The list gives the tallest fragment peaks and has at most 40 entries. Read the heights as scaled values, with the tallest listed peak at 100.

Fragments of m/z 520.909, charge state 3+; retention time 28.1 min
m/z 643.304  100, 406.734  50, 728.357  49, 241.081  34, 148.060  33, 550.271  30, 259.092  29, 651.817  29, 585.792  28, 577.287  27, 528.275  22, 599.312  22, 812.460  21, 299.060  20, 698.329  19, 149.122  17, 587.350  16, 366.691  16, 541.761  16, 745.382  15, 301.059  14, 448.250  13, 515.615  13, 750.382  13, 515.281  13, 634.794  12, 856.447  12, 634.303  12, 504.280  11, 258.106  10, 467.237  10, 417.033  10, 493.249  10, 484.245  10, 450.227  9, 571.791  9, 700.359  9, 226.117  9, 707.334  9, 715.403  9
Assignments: 148.060 is y1, 258.106 is y2-H2O, 259.092 is y2-NH3, 484.245 is b8-H2O++, 493.249 is b8++, 528.275 is b4, 541.761 is b9-NH3++, 550.271 is b9++, 585.792 is b10++, 599.312 is b5, 634.303 is b11-H2O++, 634.794 is b11-NH3++, 643.304 is b11++, 698.329 is b12-H2O++, 700.359 is a6, 707.334 is b12++, 728.357 is b6, 856.447 is b7
Peptide call: LREEAEKENADQE [99%]
Modified residues: none | Molecular formula: C62H101N19O28 | Theoretical neutral mass: 1559.7063 Da | Bonds covered: 9 of 12 | Protein: 4-alpha-glucanotransferase (malQ, C0D831) | Protein positions: 513-525
Likely interfering peptide: HTKPAAGSPQGGIVNK, charge 3, m/z 521.29; its peaks: 587.350 is y6, 715.403 is y7, 750.382 is b8, 812.460 is y8

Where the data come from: Study of urolithin metabolism by gut Enterocloster species. Cultures of E. asparagiformis, E. citroniae and E. pacaense were treated with urolithin M6 or DMSO vehicle, and untargeted proteomics was used to find proteins induced by the urolithin, leading to a 10-hydroxy urolithin dehydroxylase operon (uxd). Conditions of this sample: material: cell lysate; treatment: vehicle (DMSO); time: 4 h. The protein sample was treated with trypsin for digestion. The instrument in this experiment was Orbitrap Fusion.